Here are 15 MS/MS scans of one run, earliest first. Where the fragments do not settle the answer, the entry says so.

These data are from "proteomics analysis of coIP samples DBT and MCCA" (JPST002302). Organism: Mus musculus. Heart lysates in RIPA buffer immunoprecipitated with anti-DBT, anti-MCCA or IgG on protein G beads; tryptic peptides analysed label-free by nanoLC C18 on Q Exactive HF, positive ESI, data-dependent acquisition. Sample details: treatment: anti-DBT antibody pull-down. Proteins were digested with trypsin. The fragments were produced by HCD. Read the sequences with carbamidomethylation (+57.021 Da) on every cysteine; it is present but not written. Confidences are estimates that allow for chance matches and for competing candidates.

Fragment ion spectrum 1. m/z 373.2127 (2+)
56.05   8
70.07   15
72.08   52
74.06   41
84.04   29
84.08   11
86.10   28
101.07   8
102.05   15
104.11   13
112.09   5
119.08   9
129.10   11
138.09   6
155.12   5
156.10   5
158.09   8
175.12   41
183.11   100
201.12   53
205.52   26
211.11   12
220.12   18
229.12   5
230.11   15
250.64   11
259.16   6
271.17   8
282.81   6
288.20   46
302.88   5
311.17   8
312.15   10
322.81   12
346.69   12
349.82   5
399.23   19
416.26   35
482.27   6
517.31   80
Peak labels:
- 72.08: V immonium
- 74.06: T immonium
- 84.04: E-H2O immonium
- 86.10: L/I immonium
- 102.05: a1
- 112.09: R-NH3 immonium
- 158.09: y1-NH3
- 175.12: y1
- 201.12: a2
- 211.11: b2-H2O
- 229.12: b2
- 230.11: int TGA
- 250.64: y5-NH3++
- 259.16: y5++
- 271.17: y2-NH3
- 288.20: y2
- 312.15: b3-H2O
- 399.23: y4-NH3
- 416.26: y4
- 517.31: y5
ID: EVTGALR
Match confidence: 0.55

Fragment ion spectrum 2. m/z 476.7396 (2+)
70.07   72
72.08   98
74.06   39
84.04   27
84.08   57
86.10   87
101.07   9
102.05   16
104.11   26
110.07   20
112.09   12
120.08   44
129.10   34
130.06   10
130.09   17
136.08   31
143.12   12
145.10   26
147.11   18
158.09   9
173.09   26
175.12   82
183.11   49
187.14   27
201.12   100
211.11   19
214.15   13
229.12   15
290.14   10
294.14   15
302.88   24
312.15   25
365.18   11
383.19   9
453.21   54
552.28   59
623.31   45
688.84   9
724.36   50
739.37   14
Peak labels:
- 72.08: V immonium
- 74.06: T immonium
- 84.04: E-H2O immonium
- 102.05: a1
- 112.09: R-NH3 immonium
- 136.08: Y immonium
- 145.10: int TA-CO
- 158.09: y1-NH3
- 173.09: int TA
- 175.12: y1
- 201.12: a2
- 211.11: b2-H2O
- 229.12: b2
- 290.14: y2
- 312.15: b3-H2O
- 383.19: b4-H2O
- 453.21: y3
- 552.28: y4
- 623.31: y5
- 724.36: y6
ID: EVTAVYDR
Match confidence: 0.99
PTMs: none; Error: -1.6 ppm; Organism: Mus musculus

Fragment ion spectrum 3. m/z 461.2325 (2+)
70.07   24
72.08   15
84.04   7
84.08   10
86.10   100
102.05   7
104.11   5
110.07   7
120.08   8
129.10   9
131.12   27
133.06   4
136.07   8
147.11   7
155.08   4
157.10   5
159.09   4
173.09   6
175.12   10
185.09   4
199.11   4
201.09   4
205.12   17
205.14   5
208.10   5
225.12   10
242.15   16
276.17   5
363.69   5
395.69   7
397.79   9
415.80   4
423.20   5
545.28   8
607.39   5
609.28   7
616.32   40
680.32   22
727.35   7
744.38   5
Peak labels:
- 84.04: Q-NH3 immonium
- 86.10: L/I immonium
- 159.09: W immonium
- 175.12: y1
- 225.12: b2-NH3
- 242.15: b2
- 276.17: y2
- 395.69: y6-H2O++
- 423.20: y3
- 545.28: y4-CH4SO
- 609.28: y4
- 616.32: y5-CH4SO
- 680.32: y5
- 744.38: y6-CH4SO
ID: LQAWM[Oxidation]TR
Match confidence: 0.99
PTMs: oxidation on M5; Error: -3.7 ppm; Organism: Mus musculus

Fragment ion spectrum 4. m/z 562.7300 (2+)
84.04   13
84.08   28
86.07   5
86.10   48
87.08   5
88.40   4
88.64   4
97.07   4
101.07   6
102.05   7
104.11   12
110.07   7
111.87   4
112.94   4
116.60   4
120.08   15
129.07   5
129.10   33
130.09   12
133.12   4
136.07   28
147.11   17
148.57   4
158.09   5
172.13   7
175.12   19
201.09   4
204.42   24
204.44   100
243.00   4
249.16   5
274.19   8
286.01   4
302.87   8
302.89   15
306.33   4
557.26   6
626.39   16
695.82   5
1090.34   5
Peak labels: none
ID: no reliable match

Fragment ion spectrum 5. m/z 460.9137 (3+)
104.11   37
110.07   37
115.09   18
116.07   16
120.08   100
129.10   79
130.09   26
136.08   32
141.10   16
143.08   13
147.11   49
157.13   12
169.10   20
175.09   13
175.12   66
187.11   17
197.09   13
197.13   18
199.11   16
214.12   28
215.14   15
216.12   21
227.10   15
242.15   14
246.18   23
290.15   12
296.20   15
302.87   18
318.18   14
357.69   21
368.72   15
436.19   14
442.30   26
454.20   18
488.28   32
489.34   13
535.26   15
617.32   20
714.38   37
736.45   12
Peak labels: none
ID: no confident match

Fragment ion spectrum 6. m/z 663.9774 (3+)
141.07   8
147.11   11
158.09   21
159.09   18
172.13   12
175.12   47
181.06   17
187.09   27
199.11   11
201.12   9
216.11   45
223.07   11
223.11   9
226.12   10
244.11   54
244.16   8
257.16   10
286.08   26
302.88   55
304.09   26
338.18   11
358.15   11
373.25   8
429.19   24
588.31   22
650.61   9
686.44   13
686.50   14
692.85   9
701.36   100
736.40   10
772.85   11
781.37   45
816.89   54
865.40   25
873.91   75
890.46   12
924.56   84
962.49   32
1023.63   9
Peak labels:
- 158.09: y1-NH3
- 159.09: W immonium
- 175.12: y1
- 216.11: a2
- 244.11: b2
- 257.16: y2-NH3
- 358.15: b3
- 373.25: y3
- 429.19: b4
- 588.31: y10++
- 692.85: y12-NH3++
- 701.36: y12++
- 736.40: y6
- 781.37: y13++
- 816.89: y14++
- 865.40: y15-NH3++
- 873.91: y15++
- 962.49: y8
ID: GWNACPEGRPEFSEVVR
Match confidence: 0.99
PTMs: only the fixed ones; Error: -3.0 ppm; Organism: Mus musculus

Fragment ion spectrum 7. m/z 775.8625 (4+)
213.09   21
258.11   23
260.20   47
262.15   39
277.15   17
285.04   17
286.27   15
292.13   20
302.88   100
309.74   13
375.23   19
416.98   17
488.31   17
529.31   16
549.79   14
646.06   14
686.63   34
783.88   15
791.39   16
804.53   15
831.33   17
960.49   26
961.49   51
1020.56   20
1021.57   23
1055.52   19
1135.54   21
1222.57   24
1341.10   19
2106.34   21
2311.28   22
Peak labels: none
ID: no confident match

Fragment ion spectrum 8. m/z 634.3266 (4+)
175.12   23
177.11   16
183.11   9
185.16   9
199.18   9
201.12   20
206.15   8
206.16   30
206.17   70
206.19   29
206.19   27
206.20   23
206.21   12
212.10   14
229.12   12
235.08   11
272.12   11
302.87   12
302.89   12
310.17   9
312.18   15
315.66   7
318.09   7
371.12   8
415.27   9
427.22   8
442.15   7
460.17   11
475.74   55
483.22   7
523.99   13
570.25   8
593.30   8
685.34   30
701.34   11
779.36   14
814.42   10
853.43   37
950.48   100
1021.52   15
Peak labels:
- 175.12: y1
- 183.11: b2-H2O
- 201.12: b2
- 229.12: y5+++
- 272.12: int AAE
- 312.18: y2
- 318.09: int DDS
- 427.22: y7++
- 475.74: y8++
- 685.34: y5
- 701.34: b8
- 814.42: b9
- 853.43: y7
- 950.48: y8
- 1021.52: y9
ID: LSSAAEAAIVVLDDSAAPPAPFEHR
Match confidence: 0.90
PTMs: none; Error: -1.6 ppm; Organism: Mus musculus

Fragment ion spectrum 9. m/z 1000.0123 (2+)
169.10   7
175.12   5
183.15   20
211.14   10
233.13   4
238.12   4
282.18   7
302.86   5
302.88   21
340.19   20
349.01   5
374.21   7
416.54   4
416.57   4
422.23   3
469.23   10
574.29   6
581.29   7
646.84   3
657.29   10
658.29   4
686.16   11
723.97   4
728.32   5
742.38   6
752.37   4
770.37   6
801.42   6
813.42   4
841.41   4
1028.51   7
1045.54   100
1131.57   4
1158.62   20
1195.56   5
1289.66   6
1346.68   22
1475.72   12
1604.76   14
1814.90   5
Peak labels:
- 169.10: int AP
- 175.12: y1
- 183.15: int PL-CO
- 211.14: int PL
- 282.18: b3
- 340.19: int PLE
- 374.21: y3
- 469.23: int PLEE
- 574.29: y5
- 657.29: int PLEEGM
- 801.42: y7
- 841.41: b8
- 1028.51: y9-NH3
- 1045.54: y9
- 1158.62: y10
- 1289.66: y11
- 1346.68: y12
- 1475.72: y13
- 1604.76: y14
- 1814.90: y16
ID: IAPLEEGMLPFNLAEAQR
Match confidence: 0.99
PTMs: none; Error: -7.2 ppm; Organism: Mus musculus

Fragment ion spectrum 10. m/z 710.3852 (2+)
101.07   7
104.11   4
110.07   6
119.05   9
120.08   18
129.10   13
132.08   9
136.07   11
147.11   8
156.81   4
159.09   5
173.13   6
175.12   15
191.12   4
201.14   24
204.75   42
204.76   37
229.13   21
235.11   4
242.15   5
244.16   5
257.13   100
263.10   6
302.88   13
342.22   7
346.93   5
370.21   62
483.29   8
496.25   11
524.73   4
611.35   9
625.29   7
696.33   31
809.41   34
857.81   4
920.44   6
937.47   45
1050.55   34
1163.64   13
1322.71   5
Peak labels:
- 101.07: a1
- 120.08: F immonium
- 129.10: y1-H2O
- 147.11: y1
- 242.15: int GLA
- 370.21: b4
- 483.29: b5
- 611.35: b6
- 696.33: y6
- 809.41: y7
- 920.44: y8-NH3
- 937.47: y8
- 1050.55: y9
ID: QGLAIQIMPSFSK
Match confidence: 0.80
Next best: QGALIQIMPSFSK (confidence 0.10)
The order of two neighbouring residues is in doubt.

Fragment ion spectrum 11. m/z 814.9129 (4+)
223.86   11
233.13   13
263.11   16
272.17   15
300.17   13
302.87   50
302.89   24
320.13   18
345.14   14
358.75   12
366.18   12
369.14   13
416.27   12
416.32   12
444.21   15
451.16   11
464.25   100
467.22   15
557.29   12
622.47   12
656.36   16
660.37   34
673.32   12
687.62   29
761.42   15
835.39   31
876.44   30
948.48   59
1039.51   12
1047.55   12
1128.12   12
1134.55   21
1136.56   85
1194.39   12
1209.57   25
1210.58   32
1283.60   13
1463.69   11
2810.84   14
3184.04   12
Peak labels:
- 272.17: int LW-CO
- 300.17: int LW
- 345.14: int DTQ
- 366.18: b3
- 444.21: int DTQV
- 464.25: y4
- 467.22: b4
- 660.37: y6
- 673.32: int PYDTPV
- 761.42: y7
- 835.39: b8
- 876.44: y8
- 948.48: b9
- 1039.51: y9
- 1134.55: b10
- 1136.56: y10
- 1283.60: y11
ID: VEHTPDGVLWLDTQVVLAM[Oxidation]PYDTPVPGYK
Match confidence: 0.90
PTMs: oxidation on M19; Error: +1.9 ppm; Organism: Mus musculus

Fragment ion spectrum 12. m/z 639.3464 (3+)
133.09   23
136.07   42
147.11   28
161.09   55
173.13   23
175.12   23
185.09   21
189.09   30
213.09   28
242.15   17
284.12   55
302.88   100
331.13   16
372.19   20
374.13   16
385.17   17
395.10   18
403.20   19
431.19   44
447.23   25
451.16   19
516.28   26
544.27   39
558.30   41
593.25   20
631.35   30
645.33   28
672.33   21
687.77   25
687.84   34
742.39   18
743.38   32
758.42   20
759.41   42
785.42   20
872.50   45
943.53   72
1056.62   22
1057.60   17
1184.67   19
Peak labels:
- 136.07: Y immonium
- 147.11: y1
- 161.09: a2
- 189.09: b2
- 284.12: int PDA
- 431.19: int PDAF
- 447.23: y3
- 544.27: int PDAFI
- 631.35: y5
- 672.33: int PDAFIQ
- 742.39: y6-NH3
- 759.41: y6
- 872.50: y7
- 943.53: y8
- 1056.62: y9
- 1184.67: y10
ID: TSPDAFIQLALQLAHYK
Match confidence: 0.99
PTMs: none; Error: -1.6 ppm; Organism: Mus musculus

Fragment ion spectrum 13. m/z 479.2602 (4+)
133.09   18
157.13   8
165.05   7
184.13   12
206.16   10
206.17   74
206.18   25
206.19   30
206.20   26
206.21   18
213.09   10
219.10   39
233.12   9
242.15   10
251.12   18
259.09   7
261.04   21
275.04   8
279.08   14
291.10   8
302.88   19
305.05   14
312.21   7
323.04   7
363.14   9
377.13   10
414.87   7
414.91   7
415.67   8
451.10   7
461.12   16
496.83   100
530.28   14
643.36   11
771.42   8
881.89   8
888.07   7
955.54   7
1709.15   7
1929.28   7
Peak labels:
- 530.28: y4
- 643.36: y5
- 771.42: y6
- 955.54: y8
ID: TSPDAFVQIALQLAHFR
Match confidence: 0.90
PTMs: none; Error: -2.2 ppm; Organism: Mus musculus

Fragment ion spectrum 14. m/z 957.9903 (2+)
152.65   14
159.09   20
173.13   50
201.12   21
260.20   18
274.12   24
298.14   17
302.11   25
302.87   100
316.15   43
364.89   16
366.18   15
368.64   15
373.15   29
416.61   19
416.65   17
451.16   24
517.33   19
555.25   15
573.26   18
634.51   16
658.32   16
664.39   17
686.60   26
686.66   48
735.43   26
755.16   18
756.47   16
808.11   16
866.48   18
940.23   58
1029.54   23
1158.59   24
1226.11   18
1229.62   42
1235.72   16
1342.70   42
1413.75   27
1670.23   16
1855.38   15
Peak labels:
- 159.09: W immonium
- 173.13: a2
- 201.12: b2
- 260.20: y2
- 274.12: int DW-CO
- 298.14: b3-H2O
- 302.11: int DW
- 316.15: b3
- 373.15: int DWA
- 517.33: y5
- 555.25: b5-H2O
- 573.26: b5
- 664.39: y6
- 735.43: y7
- 866.48: y8
- 1029.54: y9
- 1158.59: y10
- 1229.62: y11
- 1342.70: y12
- 1413.75: y13
ID: TVDWALAEYMAFGSLLK
Match confidence: 0.90
PTMs: none; Error: +3.3 ppm

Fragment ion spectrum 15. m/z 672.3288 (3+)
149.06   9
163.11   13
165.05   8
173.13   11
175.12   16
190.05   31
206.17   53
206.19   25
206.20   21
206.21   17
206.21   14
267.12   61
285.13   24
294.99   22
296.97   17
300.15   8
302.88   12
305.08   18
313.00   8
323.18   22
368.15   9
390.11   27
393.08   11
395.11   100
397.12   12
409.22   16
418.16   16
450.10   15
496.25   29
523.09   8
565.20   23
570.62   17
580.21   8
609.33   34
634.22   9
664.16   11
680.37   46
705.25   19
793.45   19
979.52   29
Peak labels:
- 175.12: y1
- 190.05: b1
- 300.15: int LGE
- 305.08: b2
- 409.22: y3
- 418.16: b3
- 496.25: y4
- 565.20: b4
- 609.33: y5
- 634.22: b5-H2O
- 680.37: y6
- 705.25: b6-H2O
- 793.45: y7
- 979.52: y9
ID: [Acetyl]-M[Oxidation]DLM[Oxidation]SALSLGELALSFSR
Match confidence: 0.99
PTMs: acetylation on the N-terminus, oxidation on M1 and oxidation on M4; Error: -5.2 ppm; Organism: Mus musculus